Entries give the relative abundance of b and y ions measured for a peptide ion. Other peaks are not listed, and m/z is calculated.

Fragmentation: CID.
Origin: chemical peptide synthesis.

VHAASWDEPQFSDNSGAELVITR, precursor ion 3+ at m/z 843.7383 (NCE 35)
```
276.167(10.0) y2
308.172(4.0) b3
379.209(2.0) b4
389.251(49.0) y3
429.756(1.0) y8 2+
448.698(1.0) b8 2+
466.241(4.0) b5
473.272(2.0) y9 2+
488.319(32.0) y4
497.225(2.0) b9 2+
530.293(3.0) y10 2+
561.254(8.0) b10 2+
587.807(2.0) y11 2+
601.403(31.0) y5
631.323(5.0) y12 2+
634.788(31.0) b11 2+
652.320(7.0) b6
678.304(18.0) b12 2+
704.857(23.0) y13 2+
730.446(40.0) y6
735.818(18.0) b13 2+
767.347(19.0) b7
768.886(12.0) y14 2+
792.839(31.0) b14 2+
801.483(21.0) y7
817.413(100.0) y15 2+
836.355(3.0) b15 2+
858.504(57.0) y8
864.866(7.0) b16 2+
881.934(10.0) y16 2+
896.390(80.0) b8
900.385(24.0) b17 2+
939.447(5.0) y17 2+
945.536(29.0) y9
964.906(31.0) b18 2+
993.442(2.0) b9
1021.448(39.0) b19 2+
1032.487(5.0) y18 2+
1059.579(19.0) y10
1070.982(60.0) b20 2+
1076.003(3.0) y19 2+
1121.501(25.0) b10
1127.524(28.0) b21 2+
1147.040(4.0) y21 2+
1174.606(17.0) y11
1178.048(5.0) b22 2+
1261.638(26.0) y12
1268.569(12.0) b11
1355.601(3.0) b12
1408.707(7.0) y13
1470.628(4.0) b13
```

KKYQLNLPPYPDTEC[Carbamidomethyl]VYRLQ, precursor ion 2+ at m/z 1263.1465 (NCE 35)
```
579.325(1.0) y4
661.403(3.0) b5
775.446(3.0) b6
819.385(3.0) y13 2+
838.424(5.0) y6
888.530(31.0) b7
985.583(2.0) b8
1068.514(23.0) y8
1133.570(5.0) b18 2+
1135.052(2.0) y18 2+
1183.541(1.0) y9
1190.112(11.0) b19 2+
1199.099(7.0) y19 2+
1245.699(13.0) b10
1280.594(14.0) y10
1443.657(3.0) y11
1457.779(12.0) b12
1540.710(9.0) y12
1637.763(100.0) y13
1687.869(2.0) b14
1750.847(7.0) y14
1864.890(5.0) y15
1977.974(2.0) y16
```

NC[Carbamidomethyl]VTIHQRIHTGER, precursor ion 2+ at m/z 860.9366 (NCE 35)
```
275.081(11.0) b2
361.183(7.0) y3
374.149(7.0) b3
427.203(2.0) b7 2+
462.231(13.0) y4
475.197(8.0) b4
567.300(4.0) y9 2+
588.281(2.0) b5
599.290(20.0) y5
623.842(4.0) y10 2+
630.325(3.0) b10 2+
674.366(7.0) y11 2+
680.849(8.0) b11 2+
709.359(6.0) b12 2+
712.374(28.0) y6
725.340(15.0) b6
773.881(31.0) b13 2+
803.915(6.0) y13 2+
853.398(100.0) b7
996.533(7.0) y8
1009.500(21.0) b8
1122.584(15.0) b9
1133.592(4.0) y9
1246.676(2.0) y10
1259.643(13.0) b10
1347.724(2.0) y11
1360.690(1.0) b11
1417.712(2.0) b12
1546.754(36.0) b13
```

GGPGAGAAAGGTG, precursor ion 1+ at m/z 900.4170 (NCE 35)
```
340.162(4.2) b5
362.167(5.6) y5
397.183(1.4) b6
433.204(15.5) y6
468.220(16.9) b7
539.257(32.4) b8
561.263(7.0) y8
610.294(71.8) b9
632.300(7.0) y9
667.316(32.4) b10
724.337(33.8) b11
786.374(100.0) y11
825.385(62.0) b12
843.396(5.6) y12
```

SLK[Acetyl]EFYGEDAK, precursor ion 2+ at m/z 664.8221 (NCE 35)
```
201.123(1.0) b2
218.150(3.0) y2
333.177(5.0) y3
371.229(20.0) b3
462.219(3.0) y4
500.271(11.0) b4
519.241(24.0) y5
556.251(4.0) b9 2+
564.764(100.0) y9 2+
621.306(3.0) y10 2+
647.340(9.0) b5
682.304(21.0) y6
810.403(11.0) b6
829.373(32.0) y7
867.425(2.0) b7
958.415(57.0) y8
996.467(5.0) b8
1111.494(4.0) b9
1128.521(19.0) y9
1182.531(4.0) b10
```

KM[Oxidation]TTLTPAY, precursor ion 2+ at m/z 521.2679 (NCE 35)
```
182.081(11.0) y1
253.118(2.0) y2
350.171(86.0) y3
377.185(2.0) b3
395.212(4.0) b7 2+
430.731(18.0) b8 2+
451.219(25.0) y4
478.233(2.0) b4
591.317(24.0) b5
665.350(1.0) y6
692.365(100.0) b6
860.455(29.0) b8
```

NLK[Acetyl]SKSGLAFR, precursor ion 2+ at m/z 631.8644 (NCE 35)
```
228.134(3.0) b2
322.187(6.0) y2
389.732(1.0) y7 2+
393.224(11.0) y3
398.240(39.0) b3
433.248(2.0) y8 2+
485.272(9.0) b4
506.309(4.0) y4
518.301(63.0) y9 2+
544.809(1.0) b10 2+
563.330(25.0) y5
574.843(31.0) y10 2+
613.367(9.0) b5
650.362(57.0) y6
700.399(7.0) b6
757.420(2.0) b7
778.457(27.0) y7
865.489(100.0) y8
870.504(5.0) b8
941.541(3.0) b9
1035.595(31.0) y9
1088.610(5.0) b10
```

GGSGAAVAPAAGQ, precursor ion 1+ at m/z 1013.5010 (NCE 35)
```
443.225(100.0) y5
500.246(2.0) b7
514.262(69.0) y6
571.283(11.0) b8
613.330(7.0) y7
668.336(3.0) b9
684.367(5.0) y8
739.373(14.0) b10
755.405(1.0) y9
810.410(59.0) b11
812.426(3.0) y10
867.432(30.0) b12
899.458(3.0) y11
```

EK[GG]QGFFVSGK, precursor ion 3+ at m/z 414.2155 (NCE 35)
```
147.113(1.0) y1
195.621(8.0) y4 2+
204.134(5.0) y2
250.627(1.0) b3 2+
269.155(40.0) y5 2+
291.166(35.0) y3
342.689(9.0) y6 2+
352.672(27.0) b5 2+
371.200(9.0) y7 2+
372.188(4.0) b2
390.235(69.0) y4
426.206(10.0) b6 2+
435.229(2.0) y8 2+
475.740(8.0) b7 2+
500.246(2.0) b3
519.256(5.0) b8 2+
537.303(100.0) y5
557.268(1.0) b4
684.372(3.0) y6
704.336(8.0) b5
741.393(5.0) y7
851.405(3.0) b6
```